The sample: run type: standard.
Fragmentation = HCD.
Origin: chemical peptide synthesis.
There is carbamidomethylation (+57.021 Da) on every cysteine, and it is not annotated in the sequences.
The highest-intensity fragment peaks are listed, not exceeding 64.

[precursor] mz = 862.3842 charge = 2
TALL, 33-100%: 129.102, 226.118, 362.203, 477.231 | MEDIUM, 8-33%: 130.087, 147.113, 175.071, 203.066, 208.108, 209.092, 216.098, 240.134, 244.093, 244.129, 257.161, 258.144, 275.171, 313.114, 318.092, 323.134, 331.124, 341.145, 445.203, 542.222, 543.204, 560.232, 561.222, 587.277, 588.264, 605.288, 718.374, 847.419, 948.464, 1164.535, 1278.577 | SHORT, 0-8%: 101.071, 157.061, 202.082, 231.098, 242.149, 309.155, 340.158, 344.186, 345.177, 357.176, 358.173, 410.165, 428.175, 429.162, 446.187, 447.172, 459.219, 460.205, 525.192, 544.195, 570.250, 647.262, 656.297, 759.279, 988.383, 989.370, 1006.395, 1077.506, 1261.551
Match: SDDKNSETEIQDSQK
Posterior probability: 99%
Mods: none | Molecular formula: C67H110N20O33 | Calculated mass: 1722.7544 Da | Precursor error: -0.3 ppm | Intensity explained: 83% | Bond coverage: 13 of 14 | Precursor neutral mass: 1722.754 Da
Interpreted peaks:
101.07: Imm-Q
129.10: y1-18
130.09: y1-17
147.11: y1
175.07: a2
202.08: internal-NS
203.07: b2
216.10: internal-SQ
231.10: internal-ET
242.15: internal-IQ
244.09: internal-QD
244.13: internal-DK
257.16: y2-18
258.14: y2-17
275.17: y2
313.11: internal-NSE-18
318.09: b3
331.12: internal-NSE
345.18: y3-17
357.18: internal-IQD
358.17: internal-DKN
362.20: y3
428.18: b4-18
429.16: b4-17
445.20: internal-DKNS
446.19: b4
447.17: internal-SETE
459.22: y4-18
460.21: y4-17
477.23: y4
542.22: b5-18
543.20: b5-17
560.23: b5
587.28: y5-18
588.26: y5-17
605.29: y5
647.26: b6
718.37: y6
759.28: b7-17
847.42: y7
948.46: y8
988.38: b9-18
989.37: b9-17
1006.40: b9
1077.51: y9
1164.54: y10
1261.55: y11-17
1278.58: y11